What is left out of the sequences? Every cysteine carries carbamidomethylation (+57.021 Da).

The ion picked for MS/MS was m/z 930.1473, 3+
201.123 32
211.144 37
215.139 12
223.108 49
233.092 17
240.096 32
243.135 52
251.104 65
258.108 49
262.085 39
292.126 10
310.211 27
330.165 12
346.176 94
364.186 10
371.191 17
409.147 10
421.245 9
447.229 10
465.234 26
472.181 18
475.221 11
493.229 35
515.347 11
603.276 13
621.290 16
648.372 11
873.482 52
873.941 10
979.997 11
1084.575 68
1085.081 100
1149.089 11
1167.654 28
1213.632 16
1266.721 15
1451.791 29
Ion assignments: y4+ 515.347; y7+ +QTE 873.482; y21++ 1084.575; b2+ +YS 251.104; b3+ +I 364.186; b4+ +E 493.229; b5+ +Q 621.290; b2-H2O+ 233.092; b3-H2O+ 346.176; b4-H2O+ 475.221; b5-H2O+ 603.276; a2+ 223.108; a4+ 465.234; internal SI 201.123; internal PL 211.144; internal IE-CO 215.139; internal EQ-H2O 240.096; internal IE 243.135; internal EQ 258.108; internal PLV 310.211; internal SIE 330.165; internal IEQ 371.191; y21++ isotope 1085.081
Best candidate: YSIEQPLVLGGAFAGAEPDQTEALRR (tentative)
Measured neutral mass: 2787.420 Da

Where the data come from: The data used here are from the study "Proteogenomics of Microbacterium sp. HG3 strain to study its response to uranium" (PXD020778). Organism(s): Microbacterium sp. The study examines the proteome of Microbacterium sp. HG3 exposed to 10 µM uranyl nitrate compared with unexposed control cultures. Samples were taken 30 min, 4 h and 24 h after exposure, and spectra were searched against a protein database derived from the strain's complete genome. Conditions of this sample: strain: HG3. Protein cleavage by trypsin. Measurements were performed with Q Exactive HF as the instrument.